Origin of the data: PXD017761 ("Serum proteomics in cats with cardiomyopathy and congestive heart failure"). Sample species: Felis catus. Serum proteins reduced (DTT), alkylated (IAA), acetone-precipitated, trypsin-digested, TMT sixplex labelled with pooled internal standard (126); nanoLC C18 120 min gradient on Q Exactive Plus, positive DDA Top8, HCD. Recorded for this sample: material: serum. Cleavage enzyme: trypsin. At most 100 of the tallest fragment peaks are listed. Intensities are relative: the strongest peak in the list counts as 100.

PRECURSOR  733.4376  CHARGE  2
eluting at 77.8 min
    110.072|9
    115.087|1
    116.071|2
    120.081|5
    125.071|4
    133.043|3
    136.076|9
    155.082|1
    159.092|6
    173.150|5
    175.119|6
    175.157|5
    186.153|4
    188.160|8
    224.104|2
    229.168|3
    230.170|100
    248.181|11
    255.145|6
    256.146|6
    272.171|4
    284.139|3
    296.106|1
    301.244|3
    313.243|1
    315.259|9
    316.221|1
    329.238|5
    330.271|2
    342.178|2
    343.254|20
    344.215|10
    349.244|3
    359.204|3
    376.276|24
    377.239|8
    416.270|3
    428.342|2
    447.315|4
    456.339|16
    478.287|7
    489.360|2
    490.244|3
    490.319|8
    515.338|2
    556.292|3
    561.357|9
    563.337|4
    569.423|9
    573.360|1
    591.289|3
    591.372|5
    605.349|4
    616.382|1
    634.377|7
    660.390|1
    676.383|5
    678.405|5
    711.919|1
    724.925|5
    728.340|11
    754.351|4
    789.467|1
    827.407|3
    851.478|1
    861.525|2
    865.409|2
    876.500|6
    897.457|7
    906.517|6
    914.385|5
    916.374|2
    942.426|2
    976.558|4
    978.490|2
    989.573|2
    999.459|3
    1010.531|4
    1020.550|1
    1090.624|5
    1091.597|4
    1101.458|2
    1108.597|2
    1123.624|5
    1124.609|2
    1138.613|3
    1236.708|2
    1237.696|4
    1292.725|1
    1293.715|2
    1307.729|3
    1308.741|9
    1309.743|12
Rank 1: [+229.1629]-LIIYEDNK[+229.1629]
How sure: near certain, 98%
Calculated mass: 1464.8594 Da
Bonds covered: 6 of 7
Taxon: Felis catus
Specificity: one end was not made by the enzyme
Peak assignments: {"immonium Y": 136.076, "whole tag": 230.170, "a1": 315.259, "b1": 343.254, "y1": 376.276, "a2": 428.342, "b2": 456.339, "y2": 490.319, "b3": 569.423, "y3": 605.349, "p-NH3++": 724.925, "b5": 861.525, "y5": 897.457, "b6": 976.558, "y6": 1010.531, "y7": 1123.624}